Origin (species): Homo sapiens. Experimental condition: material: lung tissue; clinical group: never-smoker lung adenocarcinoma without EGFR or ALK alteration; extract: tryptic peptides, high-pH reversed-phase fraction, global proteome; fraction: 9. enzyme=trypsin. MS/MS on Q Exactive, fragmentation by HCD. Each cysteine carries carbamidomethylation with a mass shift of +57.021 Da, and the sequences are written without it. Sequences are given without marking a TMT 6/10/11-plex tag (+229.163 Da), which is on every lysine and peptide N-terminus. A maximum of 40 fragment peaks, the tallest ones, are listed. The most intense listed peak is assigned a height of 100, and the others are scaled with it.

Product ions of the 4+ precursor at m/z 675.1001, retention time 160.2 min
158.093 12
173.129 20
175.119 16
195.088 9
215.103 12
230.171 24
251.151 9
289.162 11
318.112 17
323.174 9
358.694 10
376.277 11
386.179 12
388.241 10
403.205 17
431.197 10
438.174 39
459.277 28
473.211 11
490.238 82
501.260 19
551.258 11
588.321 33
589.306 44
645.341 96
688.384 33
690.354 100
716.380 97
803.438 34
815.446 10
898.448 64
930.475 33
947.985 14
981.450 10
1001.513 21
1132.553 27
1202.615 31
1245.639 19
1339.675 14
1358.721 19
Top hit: GTAEGAVDAMLLHGQDVITVSNGGR
Assignment confidence: 99%
Other possibilities: none
PTMs: only the fixed ones; Monoisotopic mass: 2696.3755 Da; Mass error: -1.5 ppm; Intensity explained: 92%; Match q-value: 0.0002; Order not shown by the fragments: G1-T2, G14-D16
Assignments: 158.093 (y1-NH3), 175.119 (y1), 195.088 (int HG), 215.103 (int VD), 230.171 (tag ion), 251.151 (int LH), 289.162 (y3), 318.112 (int DAM), 386.179 (y4-NH3), 388.241 (b2), 403.205 (y4), 431.197 (int DAML), 438.174 (int HGQD), 459.277 (b3), 473.211 (y5-NH3), 490.238 (y5), 588.321 (b4), 589.306 (y6), 645.341 (b5), 688.384 (a6), 690.354 (y7), 716.380 (b6), 803.438 (y8), 815.446 (b7), 898.448 (b16++), 930.475 (b8), 947.985 (b17++), 1001.513 (b9), 1132.553 (b10), 1202.615 (y12), 1245.639 (b11), 1339.675 (y13), 1358.721 (b12)